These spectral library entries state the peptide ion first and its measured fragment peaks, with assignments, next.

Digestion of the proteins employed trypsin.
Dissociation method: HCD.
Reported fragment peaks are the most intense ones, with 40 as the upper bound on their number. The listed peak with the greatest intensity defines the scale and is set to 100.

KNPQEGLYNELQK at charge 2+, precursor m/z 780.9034
(101.108 5) "a1"
(110.072 9)
(129.102 100) "y1-H2O"
(130.087 7) "y1-NH3"
(136.076 20) "immonium Y"
(147.113 16) "y1"
(175.119 6)
(209.092 15)
(218.150 6)
(226.119 45) "b2-NH3"
(230.114 5)
(243.145 17) "b2"
(257.161 8) "y2-H2O"
(258.145 17) "y2-NH3"
(275.171 8) "y2"
(303.659 14)
(339.240 16)
(355.161 20) "int(PQE)"
(388.256 7) "y3"
(428.288 8)
(569.331 5)
(631.344 15) "y5"
(650.389 5)
(659.837 22) "y11++"
(696.331 7)
(716.849 6) "y12++"
(717.354 7) "y12++ iso1"
(754.740 7)
(763.469 6)
(794.405 7) "y6"
(795.406 9)
(907.493 6) "y7"
(930.471 5) "b8"
(935.497 8)
(964.506 28) "y8"
(1044.497 7) "b9"
(1093.549 22) "y9"
(1173.564 6) "b10"
(1286.642 6) "b11"
(1318.665 55) "y11"
Conf.: 0.99

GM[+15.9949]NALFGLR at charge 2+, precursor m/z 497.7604
(113.071 9)
(120.081 13) "immonium F"
(124.040 91)
(136.076 11)
(141.066 18) "b2-CH4SO"
(158.092 15) "y1-NH3"
(159.091 6)
(159.113 18)
(175.119 37) "y1"
(186.087 7) "int(NA)"
(188.038 30)
(205.064 31) "b2"
(230.129 5)
(238.083 5)
(255.109 13) "b3-CH4SO"
(264.098 5)
(271.176 6) "y2-NH3"
(291.109 6) "a3"
(299.171 8) "int(NAL)"
(309.119 9)
(319.107 17) "b3"
(326.146 7) "b4-CH4SO"
(328.198 9) "y3-NH3"
(345.225 35) "y3"
(362.150 6) "a4"
(390.144 10) "b4"
(394.208 6)
(422.204 5)
(458.207 6)
(465.760 6) "prec-CH4SO++"
(474.267 9)
(475.267 15) "y4-NH3"
(492.293 80) "y4"
(573.335 6)
(605.377 70) "y5"
(676.415 36) "y6"
(720.403 8)
(756.405 5) "b8-CH4SO"
(773.431 12) "y7-NH3"
(790.457 100) "y7"
Conf.: 0.99

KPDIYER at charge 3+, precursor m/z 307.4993
(110.072 32)
(112.087 7) "immonium R-NH3"
(116.071 15)
(119.049 8)
(120.081 17)
(129.103 25)
(136.076 100) "immonium Y"
(147.113 9)
(158.092 9) "y1-NH3"
(159.092 8)
(170.060 14)
(175.119 84) "y1"
(201.124 12)
(208.145 6) "b2-H2O"
(209.129 11) "b2-NH3"
(213.087 9) "int(PD)"
(223.156 6)
(225.171 10)
(226.119 7)
(226.155 20) "b2"
(227.103 7)
(251.151 7)
(252.098 7)
(253.166 9)
(269.125 8)
(270.192 11)
(286.151 59) "y2-H2O"
(287.135 7) "y2-NH3"
(303.178 25)
(304.162 53) "y2"
(323.172 16) "b3-H2O"
(324.156 9) "b3-NH3"
(326.172 8) "int(PDI)"
(341.182 21) "b3"
(357.258 11)
(369.262 11)
(414.279 10)
(428.277 26)
(454.266 16) "b4"
(467.225 28) "y3"
Conf.: 0.99

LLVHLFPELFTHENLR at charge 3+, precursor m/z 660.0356
(110.072 89) "immonium H"
(120.081 100) "immonium F"
(129.103 20)
(136.076 21)
(155.082 17)
(159.092 21)
(166.061 14)
(175.119 32) "y1"
(199.181 60) "a2"
(221.128 15)
(223.156 39) "int(HL-CO)"
(227.103 29) "int(PE)"
(227.176 46) "b2"
(233.165 19)
(237.135 34) "int(VH)"
(251.151 45) "int(HL)"
(261.157 12)
(268.166 36)
(334.678 20) "y5++"
(340.187 21) "int(PEL)"
(350.219 34) "int(LVH)"
(380.208 28)
(398.219 17) "int(HLF)"
(402.246 25) "y3"
(433.245 49)
(435.308 13) "a4"
(463.303 29) "b4"
(531.289 49) "y4"
(576.387 23) "b5"
(628.327 39) "y10++"
(668.348 58) "y5"
(701.859 26) "y11++"
(723.453 28) "b6"
(769.395 62) "y6"
(916.463 46) "y7"
(949.548 22) "b8"
(1029.545 20) "y8"
(1255.644 47) "y10"
(1402.715 14) "y11"
(1403.723 15) "y11 iso1"
Conf.: 0.99